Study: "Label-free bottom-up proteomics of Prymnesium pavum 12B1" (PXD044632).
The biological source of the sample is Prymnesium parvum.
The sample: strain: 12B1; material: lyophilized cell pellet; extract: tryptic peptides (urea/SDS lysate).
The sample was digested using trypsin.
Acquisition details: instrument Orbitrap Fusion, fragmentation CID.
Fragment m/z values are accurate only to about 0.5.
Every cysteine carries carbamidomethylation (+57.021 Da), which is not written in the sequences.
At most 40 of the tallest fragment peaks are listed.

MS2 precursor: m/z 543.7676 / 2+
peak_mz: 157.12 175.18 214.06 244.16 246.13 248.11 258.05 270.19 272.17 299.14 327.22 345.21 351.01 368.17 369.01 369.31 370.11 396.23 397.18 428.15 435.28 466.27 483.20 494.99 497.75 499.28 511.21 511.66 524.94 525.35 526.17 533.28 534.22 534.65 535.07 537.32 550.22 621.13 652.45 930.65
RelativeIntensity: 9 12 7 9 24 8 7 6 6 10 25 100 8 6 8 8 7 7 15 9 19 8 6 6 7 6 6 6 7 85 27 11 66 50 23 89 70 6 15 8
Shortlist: {"RYDDAPPPR": 0.99}
Modified residues: none; Elemental formula: C47H71N15O15; Calculated mass: 1085.5254 Da; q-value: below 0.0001; Source protein: RRM domain-containing protein (AB1Y20_004544, A0AB34IWR7); Protein's organism: Prymnesium parvum; Order taken from the database: Y2-D3
Identified fragments: 157.12 [y1-H2O], 175.18 [y1], 272.17 [y2], 369.31 [y3], 435.28 [b3], 466.27 [y4], 533.28 [b4-NH3], 534.65 [precursor-H2O++], 537.32 [y5], 550.22 [b4], 621.13 [b5], 652.45 [y6], 930.65 [y8]